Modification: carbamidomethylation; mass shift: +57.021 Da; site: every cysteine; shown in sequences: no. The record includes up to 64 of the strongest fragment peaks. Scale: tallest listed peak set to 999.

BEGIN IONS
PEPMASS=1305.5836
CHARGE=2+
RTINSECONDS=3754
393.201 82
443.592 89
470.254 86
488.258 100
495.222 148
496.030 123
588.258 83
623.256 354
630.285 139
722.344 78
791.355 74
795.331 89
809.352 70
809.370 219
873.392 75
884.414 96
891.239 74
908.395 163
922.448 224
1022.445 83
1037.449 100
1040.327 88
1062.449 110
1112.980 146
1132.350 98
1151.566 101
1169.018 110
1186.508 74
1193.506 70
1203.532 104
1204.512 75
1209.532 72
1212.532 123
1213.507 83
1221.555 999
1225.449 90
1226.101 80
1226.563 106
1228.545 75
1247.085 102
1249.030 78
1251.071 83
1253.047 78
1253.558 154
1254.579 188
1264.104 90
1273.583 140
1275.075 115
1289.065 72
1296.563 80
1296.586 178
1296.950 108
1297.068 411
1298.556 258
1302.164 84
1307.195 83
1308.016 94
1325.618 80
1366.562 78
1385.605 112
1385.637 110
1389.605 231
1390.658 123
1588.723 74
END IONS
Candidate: SVSLTCM(+15.99)INGFYPSDISVEW(+31.99)EK - speculative, 35%
Neutral mass: 2609.153 Da
Explained peaks: 623.256 is y4; 722.344 is y5; 809.370 is y6; 922.448 is y7; 1221.555 is y10; 1588.723 is y13; 1169.018 is y19(2+); 1212.532 is y20(2+); 795.331 is b7; 1022.445 is b9; 1226.563 is b11; 1389.605 is b12; 791.355 is y6-H2O; 1203.532 is y10-H2O; 1204.512 is y10-NH3; 1253.047 is y21-H2O(2+); 1253.558 is y21-NH3(2+); 470.254 is b5-H2O; 630.285 is b6-H2O; 1062.449 is b10-NH3; 1209.532 is b11-NH3; 1325.618 is b12-CH4SO; 1273.583 is prec-CH4SO(2+); 1296.586 is prec-H2O(2+); 1297.068 is prec-NH3(2+); 495.222 is int. FYPS

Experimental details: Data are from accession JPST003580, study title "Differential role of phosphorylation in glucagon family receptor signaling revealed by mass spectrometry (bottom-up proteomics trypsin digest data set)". Organism of origin: Homo sapiens. The enzyme used for digestion was trypsin.